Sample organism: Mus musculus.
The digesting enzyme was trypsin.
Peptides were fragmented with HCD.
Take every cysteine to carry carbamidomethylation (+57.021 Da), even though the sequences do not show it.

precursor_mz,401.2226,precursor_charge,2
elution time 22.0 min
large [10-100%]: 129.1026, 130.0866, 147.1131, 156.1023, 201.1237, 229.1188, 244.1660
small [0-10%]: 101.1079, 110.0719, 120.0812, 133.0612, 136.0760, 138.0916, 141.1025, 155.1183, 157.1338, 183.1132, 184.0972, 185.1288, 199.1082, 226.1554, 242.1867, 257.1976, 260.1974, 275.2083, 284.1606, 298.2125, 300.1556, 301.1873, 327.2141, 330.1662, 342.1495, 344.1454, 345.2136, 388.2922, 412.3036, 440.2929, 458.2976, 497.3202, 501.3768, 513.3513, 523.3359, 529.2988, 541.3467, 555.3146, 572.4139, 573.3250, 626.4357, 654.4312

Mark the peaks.
147.11 is y1 +K | 244.17 is y2 +P | 345.21 is y3 +T | 458.30 is y4 +L | 573.33 is y5 +D | 229.12 is b2 +DI | 344.15 is b3 +D | 129.10 is y1-H2O | 130.09 is y1-NH3 | 226.16 is y2-H2O | 555.31 is y5-H2O | 201.12 is a2 | 199.11 is internal TP | 330.17 is internal DLT | 101.11 is Imm-K

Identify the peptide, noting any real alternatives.
DIDLTPK
How sure: 99%

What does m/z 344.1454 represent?
The identity of the m/z 344.1454 peak is b3: the first 3 residues (DID), charge 1+.